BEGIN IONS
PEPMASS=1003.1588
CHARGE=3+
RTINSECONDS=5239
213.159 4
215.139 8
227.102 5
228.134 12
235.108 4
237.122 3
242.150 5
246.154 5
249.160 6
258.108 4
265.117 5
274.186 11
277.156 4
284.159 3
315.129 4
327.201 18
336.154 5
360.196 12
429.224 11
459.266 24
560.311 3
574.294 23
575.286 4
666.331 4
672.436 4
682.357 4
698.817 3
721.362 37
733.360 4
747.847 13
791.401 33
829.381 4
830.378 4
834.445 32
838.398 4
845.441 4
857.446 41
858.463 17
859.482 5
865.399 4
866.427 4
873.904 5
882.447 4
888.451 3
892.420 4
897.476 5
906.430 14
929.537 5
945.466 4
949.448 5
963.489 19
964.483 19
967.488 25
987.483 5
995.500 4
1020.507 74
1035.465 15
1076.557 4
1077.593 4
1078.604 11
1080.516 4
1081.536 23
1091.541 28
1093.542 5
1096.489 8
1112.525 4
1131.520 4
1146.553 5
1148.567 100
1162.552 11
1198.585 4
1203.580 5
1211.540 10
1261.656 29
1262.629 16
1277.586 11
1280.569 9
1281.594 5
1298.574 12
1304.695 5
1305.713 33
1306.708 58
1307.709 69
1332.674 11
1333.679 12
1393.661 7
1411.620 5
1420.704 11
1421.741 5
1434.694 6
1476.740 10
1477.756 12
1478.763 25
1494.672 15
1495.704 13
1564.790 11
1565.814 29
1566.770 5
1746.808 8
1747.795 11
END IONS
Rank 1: VYYHLGSFEDSLTYALGAGELFDVNAR
Estimated probability: 99%
Also possible: none
Mods: none; Calculated mass: 3006.4400 Da; Matched intensity: 42%; Bond coverage: 16 of 26; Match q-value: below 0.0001; Species: Nasonia vitripennis; Precursor neutral mass: 3006.455 Da; Residues the ladder does not order: V1-G6, S7-E9, L12-Y14, A26-R27
Annotation: 242.150 int ALG, 246.154 y2, 258.108 int AGE, 315.129 int GAGE, 336.154 int TYA, 360.196 y3, 459.266 y4, 574.294 y5, 721.362 y6, 733.360 b6, 747.847 b13-H2O 2+, 829.381 b14-H2O 2+, 834.445 y7, 838.398 b14 2+, 873.904 b15 2+, 945.466 y8-H2O, 949.448 b8-H2O, 963.489 y8, 1020.507 y9, 1091.541 y10, 1096.489 b9, 1148.567 y11, 1211.540 b10, 1261.656 y12, 1280.569 b11-H2O, 1298.574 b11, 1332.674 y13, 1333.679 y13 isotope, 1393.661 b12-H2O, 1477.756 y14-H2O, 1494.672 b13-H2O, 1746.808 b15

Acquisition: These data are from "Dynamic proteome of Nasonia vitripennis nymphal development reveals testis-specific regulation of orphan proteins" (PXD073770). Sample organism: Nasonia vitripennis. Protein cleavage by trypsin. The peptides were measured on Q Exactive HF.